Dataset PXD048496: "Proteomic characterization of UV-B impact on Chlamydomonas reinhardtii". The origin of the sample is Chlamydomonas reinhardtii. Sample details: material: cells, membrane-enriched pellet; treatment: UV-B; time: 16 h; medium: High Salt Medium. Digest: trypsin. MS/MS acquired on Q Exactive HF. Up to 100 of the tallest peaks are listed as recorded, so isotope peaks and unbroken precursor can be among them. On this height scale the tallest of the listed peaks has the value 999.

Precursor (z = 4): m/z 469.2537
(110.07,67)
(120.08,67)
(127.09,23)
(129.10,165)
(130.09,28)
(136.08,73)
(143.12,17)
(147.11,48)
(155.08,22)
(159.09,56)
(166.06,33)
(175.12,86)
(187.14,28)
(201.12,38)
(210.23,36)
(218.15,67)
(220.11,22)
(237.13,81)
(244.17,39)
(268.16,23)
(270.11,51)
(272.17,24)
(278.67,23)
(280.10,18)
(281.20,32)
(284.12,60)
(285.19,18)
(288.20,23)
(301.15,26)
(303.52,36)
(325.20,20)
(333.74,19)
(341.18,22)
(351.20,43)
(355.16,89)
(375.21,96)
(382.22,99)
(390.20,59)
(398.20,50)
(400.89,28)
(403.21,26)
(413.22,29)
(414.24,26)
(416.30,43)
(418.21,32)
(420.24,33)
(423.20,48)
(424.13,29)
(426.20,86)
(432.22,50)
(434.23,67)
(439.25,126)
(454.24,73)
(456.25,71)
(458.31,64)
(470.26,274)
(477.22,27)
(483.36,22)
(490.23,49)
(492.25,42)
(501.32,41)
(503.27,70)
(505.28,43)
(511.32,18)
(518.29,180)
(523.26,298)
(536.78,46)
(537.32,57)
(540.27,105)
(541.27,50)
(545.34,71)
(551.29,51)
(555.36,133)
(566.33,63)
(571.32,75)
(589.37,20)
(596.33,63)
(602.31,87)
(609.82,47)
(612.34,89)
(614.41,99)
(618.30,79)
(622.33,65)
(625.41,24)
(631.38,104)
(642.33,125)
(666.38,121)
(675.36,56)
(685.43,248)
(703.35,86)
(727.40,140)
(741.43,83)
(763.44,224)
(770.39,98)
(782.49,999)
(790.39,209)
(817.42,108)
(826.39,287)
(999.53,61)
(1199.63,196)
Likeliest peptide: VHTVTHPGDLWLKGDAK (confidence 90%)
Molecular formula: C85H132N24O24
Calculated monoisotopic mass: 1872.9846 Da
Error: +0.6 ppm
Bonds covered: 7 of 16
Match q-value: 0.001
Residues whose order the peaks leave open: V1-H2, T3-H6, P7-W11, G14-D15
Ions assigned: 147.11 (y1); 218.15 (y2); 390.20 (y4); 518.29 (y5); 631.38 (y6); 1199.63 (y11); 237.13 (b2); 675.36 (b6); 129.10 (y1-H2O); 130.09 (y1-NH3); 201.12 (y2-NH3); 110.07 (H immonium); 159.09 (W immonium)